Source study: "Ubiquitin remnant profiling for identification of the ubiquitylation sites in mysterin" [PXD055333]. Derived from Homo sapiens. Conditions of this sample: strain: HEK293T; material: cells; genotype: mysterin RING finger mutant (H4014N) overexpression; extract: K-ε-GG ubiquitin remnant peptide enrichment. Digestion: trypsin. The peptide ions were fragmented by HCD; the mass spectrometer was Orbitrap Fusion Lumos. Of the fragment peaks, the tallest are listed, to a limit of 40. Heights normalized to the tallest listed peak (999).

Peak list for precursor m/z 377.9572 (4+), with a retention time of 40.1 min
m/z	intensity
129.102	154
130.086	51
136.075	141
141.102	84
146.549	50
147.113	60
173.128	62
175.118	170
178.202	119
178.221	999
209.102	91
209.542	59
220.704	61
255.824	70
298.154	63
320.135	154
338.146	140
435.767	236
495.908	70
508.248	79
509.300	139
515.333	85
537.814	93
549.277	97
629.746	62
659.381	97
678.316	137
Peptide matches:
- HAEPGFSLK[GG]RPR [99%]
Modified residues: a diglycine remnant of ubiquitin on K9
Molecular formula: C66H105N23O18
Calculated mass: 1507.8008 Da
Error: -0.7 ppm
Share of listed intensity explained: 28%
Bonds covered: 6 of 11
From protein: Membrane-associated tyrosine- and threonine-specific cdc2-inhibitory kinase (PKMYT1, Q99640)
Residues: 34-45
Assignments: 175.118 y1; 209.102 b2; 320.135 b3-H2O; 338.146 b3; 435.767 y6^2+; 509.300 y7^2+; 537.814 y8^2+